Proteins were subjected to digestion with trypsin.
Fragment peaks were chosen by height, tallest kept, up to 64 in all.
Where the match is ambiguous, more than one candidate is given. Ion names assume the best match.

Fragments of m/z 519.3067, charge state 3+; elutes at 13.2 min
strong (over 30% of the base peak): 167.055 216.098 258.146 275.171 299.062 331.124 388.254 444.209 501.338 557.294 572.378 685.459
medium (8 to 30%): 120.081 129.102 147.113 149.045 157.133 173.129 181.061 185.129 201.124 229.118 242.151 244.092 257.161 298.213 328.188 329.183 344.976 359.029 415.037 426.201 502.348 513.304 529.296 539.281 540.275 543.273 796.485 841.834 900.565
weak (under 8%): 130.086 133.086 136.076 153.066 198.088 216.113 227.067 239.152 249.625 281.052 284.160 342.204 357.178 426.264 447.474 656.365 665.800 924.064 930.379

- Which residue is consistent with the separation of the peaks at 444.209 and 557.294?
  A gap of 113.085 fits leucine or isoleucine (L/I), residue mass 113.084.

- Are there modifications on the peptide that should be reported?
  No, there is none to report.

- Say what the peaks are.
  y1+ +K: 147.113
y2+ +Q: 275.171
y3+ +I: 388.254
y4+ +L: 501.338
y5+ +A: 572.378
y6+ +I: 685.459
b2+ +LS: 201.124
b3+ +Q: 329.183
b4+ +D: 444.209
b5+ +L: 557.294
b6+ +V: 656.365
y1-H2O+: 129.102
y1-NH3+: 130.086
y2-H2O+: 257.161
y2-NH3+: 258.146
b4-H2O+: 426.201
b5-H2O+: 539.281
a2+: 173.129
a5+: 529.296
p-H2O+++: 513.304
internal IA-CO: 157.133
internal IA: 185.129
internal SQ-H2O: 198.088
internal SQ: 216.098
internal DL: 229.118
internal QI: 242.151
internal QD: 244.092
internal IAL: 298.213
internal DLV: 328.188
internal SQD: 331.124
internal QDL: 357.178
y4+ M+1: 502.348

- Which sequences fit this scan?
  LSQDLVSQIALIQK
Estimated confidence: 0.99

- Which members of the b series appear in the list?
  b2, b3, b4, b5 and b6.

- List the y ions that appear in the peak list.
  y1, y2, y3, y4, y5 and y6.

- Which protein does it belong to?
  Tetratricopeptide repeat protein (BB413_05015, A0A2A6XGL9, Helicobacter pylori), residues 144 to 157 (not unique: other genes encoding it, 36).

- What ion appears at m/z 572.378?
  m/z 572.378 corresponds to y5+, i.e. the last 5 residues (ALIQK), charge 1+.